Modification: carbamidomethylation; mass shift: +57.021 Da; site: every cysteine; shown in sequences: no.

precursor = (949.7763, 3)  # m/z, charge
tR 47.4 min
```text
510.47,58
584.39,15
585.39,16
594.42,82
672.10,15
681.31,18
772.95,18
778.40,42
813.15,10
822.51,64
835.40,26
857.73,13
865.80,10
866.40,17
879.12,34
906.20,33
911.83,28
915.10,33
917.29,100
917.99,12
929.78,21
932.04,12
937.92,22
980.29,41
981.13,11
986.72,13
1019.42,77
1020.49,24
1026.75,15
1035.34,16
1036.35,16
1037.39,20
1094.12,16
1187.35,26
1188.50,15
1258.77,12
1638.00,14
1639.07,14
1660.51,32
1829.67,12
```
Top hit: SFS[+79.9663]MQDLTTIRGDGAPAPSGPPPPGTGR 50% / S[+79.9663]FSMQDLTTIRGDGAPAPSGPPPPGTGR 40%
Peaks accounted for for the first candidate:
mz,ion
510.47,y11^2
584.39,y6
594.42,y13^2
681.31,y7
778.40,y8
822.51,y18^2
835.40,y9
865.80,b17-H3PO4^2
879.12,y19^2
915.10,b17^2
917.29,precursor-H3PO4^3
929.78,y20^2
980.29,y21^2
986.72,b20-H3PO4^2
1019.42,y11
1020.49,y11 13C
1035.34,b20^2
1036.35,y22^2
1094.12,y23^2
1187.35,b10-NH3
1188.50,b10-NH3 13C
1660.51,b15

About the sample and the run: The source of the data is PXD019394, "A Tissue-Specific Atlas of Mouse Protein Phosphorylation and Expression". The sample is from Mus musculus. Sample details: run type: fraction series; material: testis; extract: phosphopeptides, SCX-IMAC enrichment; fraction: 6. The digest was prepared with trypsin. Spectra were recorded on LTQ Orbitrap using CID fragmentation. Fragment m/z values are accurate only to about 0.5.